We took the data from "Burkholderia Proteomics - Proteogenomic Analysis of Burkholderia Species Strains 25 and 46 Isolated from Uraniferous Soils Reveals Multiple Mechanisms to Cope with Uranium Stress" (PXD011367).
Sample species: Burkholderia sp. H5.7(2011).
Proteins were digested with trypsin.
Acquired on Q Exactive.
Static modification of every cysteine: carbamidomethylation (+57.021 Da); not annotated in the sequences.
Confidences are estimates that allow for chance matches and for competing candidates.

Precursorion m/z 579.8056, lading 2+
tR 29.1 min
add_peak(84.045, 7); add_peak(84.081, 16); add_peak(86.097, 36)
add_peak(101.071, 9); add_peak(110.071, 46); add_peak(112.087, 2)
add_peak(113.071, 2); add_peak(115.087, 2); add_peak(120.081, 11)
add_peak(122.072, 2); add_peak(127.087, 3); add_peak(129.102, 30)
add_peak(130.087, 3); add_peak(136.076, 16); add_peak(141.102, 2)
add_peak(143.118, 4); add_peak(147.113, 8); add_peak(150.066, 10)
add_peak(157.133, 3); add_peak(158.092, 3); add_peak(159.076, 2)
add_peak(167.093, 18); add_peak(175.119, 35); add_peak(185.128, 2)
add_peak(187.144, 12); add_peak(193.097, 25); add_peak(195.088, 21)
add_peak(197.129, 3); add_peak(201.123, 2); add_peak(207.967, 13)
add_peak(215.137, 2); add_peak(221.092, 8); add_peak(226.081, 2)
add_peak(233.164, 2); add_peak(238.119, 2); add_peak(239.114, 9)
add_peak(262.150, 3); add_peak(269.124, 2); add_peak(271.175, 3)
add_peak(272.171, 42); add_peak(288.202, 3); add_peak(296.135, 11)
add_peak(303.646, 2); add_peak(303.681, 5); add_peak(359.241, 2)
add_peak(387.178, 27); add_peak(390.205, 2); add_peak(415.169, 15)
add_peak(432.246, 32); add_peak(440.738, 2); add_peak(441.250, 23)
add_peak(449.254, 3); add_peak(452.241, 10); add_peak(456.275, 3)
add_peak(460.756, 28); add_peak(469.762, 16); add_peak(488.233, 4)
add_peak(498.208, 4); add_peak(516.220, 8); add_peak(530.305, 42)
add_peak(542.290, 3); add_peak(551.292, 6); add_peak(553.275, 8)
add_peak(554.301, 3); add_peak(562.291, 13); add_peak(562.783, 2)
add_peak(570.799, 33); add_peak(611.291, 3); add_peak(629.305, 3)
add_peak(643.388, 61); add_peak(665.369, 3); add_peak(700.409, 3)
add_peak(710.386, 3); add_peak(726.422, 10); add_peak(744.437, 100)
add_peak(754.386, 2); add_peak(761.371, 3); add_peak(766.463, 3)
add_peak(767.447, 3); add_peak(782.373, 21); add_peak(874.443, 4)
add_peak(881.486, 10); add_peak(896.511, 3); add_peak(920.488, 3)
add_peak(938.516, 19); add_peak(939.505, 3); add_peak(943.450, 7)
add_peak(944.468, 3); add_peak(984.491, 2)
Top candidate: GYGHTLGNALR
Confidence: 0.99
Modifications: none
Monoisotopic mass: 1157.5942 Da
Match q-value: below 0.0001
Labelled peaks: {"86.097": "immonium L/I", "110.071": "immonium H", "112.087": "immonium R-NH3", "136.076": "immonium Y", "157.133": "internal AL-CO", "158.092": "y1-NH3+", "167.093": "internal GH-CO", "175.119": "y1+", "185.128": "internal AL", "187.144": "internal TL-CO", "193.097": "a2+", "195.088": "internal GH", "197.129": "internal TL-H2O", "215.137": "internal TL", "221.092": "b2+", "239.114": "internal HT", "271.175": "y2-NH3+", "288.202": "y2+", "296.135": "internal GHT", "359.241": "y3+", "387.178": "a4+", "415.169": "b4+", "432.246": "y8-H2O++", "441.250": "y8++", "460.756": "y9-H2O++", "469.762": "y9++", "498.208": "b5-H2O+", "516.220": "b5+", "530.305": "y5+", "542.290": "y10-H2O++", "551.292": "y10++", "570.799": "prec-H2O++", "611.291": "b6-H2O+", "629.305": "b6+", "643.388": "y6+", "726.422": "y7-H2O+", "744.437": "y7+", "938.516": "y9+", "984.491": "b10+"}